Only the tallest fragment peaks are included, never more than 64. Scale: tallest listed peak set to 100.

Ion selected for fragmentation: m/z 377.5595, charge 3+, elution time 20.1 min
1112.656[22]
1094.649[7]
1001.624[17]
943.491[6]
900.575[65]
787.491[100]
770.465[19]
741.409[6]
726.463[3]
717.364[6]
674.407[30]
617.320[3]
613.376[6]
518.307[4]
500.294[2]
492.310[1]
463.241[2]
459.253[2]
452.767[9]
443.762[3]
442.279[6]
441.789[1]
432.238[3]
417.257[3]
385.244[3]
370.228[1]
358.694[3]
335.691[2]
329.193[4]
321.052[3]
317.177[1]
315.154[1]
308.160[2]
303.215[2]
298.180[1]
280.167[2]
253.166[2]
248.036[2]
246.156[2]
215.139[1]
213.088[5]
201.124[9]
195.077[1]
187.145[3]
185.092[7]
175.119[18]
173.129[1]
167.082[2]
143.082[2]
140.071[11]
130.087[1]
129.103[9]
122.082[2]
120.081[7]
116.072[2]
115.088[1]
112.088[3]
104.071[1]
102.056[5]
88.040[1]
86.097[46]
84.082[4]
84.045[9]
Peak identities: {"175.119": "y1 +R", "303.215": "y2 +K", "417.257": "y3 +N", "518.307": "y4 +T", "674.407": "y5 +R", "787.491": "y6 +L", "900.575": "y7 +I", "1001.624": "y8 +T", "500.294": "y4-H2O", "329.193": "y5-NH3(2+)", "770.465": "y6-NH3", "385.244": "y6-H2O(2+)", "441.789": "y7-H2O(2+)", "442.279": "y7-NH3(2+)", "492.310": "y8-H2O(2+)", "213.088": "b2-H2O", "298.180": "b5-H2O(2+)", "102.056": "a1", "187.145": "int. TI-CO", "215.139": "int. TI", "84.045": "imm E-H2O", "84.082": "imm K-NH3", "86.097": "imm L/I", "112.088": "imm R-NH3"}
Candidate sequences: {"ETILRTNKR": 0.99}
Chemical formula: C47H87N17O15; Monoisotopic mass: 1129.6568 Da; Precursor mass error: -0.1 ppm; Cleavages seen: 8 of 8; Source protein: SH3 domain-containing kinase-binding protein 1 (SH3KBP1, Q96B97); Organism: Homo sapiens; Residues whose order the peaks leave open: none

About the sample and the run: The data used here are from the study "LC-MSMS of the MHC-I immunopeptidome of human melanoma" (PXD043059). Sample: Homo sapiens. Recorded for this sample: extract: MHC class I immunoprecipitated peptides. Measurement was carried out with no protease digestion. The instrument in this experiment was orbitrap.